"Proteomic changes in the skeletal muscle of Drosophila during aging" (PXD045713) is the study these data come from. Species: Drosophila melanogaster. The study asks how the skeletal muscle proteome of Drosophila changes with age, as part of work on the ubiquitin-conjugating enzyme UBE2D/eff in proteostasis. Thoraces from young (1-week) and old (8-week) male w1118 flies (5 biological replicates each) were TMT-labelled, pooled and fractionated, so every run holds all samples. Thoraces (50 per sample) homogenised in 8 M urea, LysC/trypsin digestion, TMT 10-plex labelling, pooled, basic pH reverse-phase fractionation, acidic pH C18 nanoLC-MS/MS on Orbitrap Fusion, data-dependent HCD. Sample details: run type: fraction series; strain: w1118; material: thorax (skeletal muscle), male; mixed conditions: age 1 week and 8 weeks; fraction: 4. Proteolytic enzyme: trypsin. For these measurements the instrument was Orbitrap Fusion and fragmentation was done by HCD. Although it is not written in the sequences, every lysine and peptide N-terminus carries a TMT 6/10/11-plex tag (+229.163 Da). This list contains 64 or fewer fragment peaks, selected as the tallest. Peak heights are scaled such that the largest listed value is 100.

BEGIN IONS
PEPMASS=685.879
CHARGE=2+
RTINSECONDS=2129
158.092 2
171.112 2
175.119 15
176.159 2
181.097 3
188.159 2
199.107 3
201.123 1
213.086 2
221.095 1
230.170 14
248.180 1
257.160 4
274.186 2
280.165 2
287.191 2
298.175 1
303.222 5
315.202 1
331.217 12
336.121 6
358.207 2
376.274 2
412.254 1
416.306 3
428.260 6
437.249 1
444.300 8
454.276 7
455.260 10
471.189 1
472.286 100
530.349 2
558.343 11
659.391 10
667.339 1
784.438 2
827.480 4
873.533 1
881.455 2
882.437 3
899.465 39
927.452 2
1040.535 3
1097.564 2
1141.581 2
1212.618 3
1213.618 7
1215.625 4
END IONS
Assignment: TLNEPDPTVR (confident)
Modified residues: only the fixed ones | Calculated mass: 1369.7404 Da | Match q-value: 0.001 | Observed mass: 1369.743 Da
Peak annotations:
ion	m/z
y4	472.29
b6	899.47
y1	175.12
whole tag	230.17
b1	331.22
b3	558.34
y4-NH3	455.26
b2	444.30
y4-H2O	454.28
a1	303.22
y2-NH3	257.16
int(PT)	199.11
b6-NH3	882.44
a2	416.31
int(PT-H2O)	181.10
y9	1040.54
a3	530.35
y1-NH3	158.09
int(PTV-H2O)	280.17
b6-H2O	881.46
b5	784.44
y2	274.19
int(PD)	213.09
y8	927.45
int(PT-CO)	171.11
b8	1097.56
y3-NH3	358.21
int(TV)	201.12
y6-NH3	667.34
int(PTV)	298.18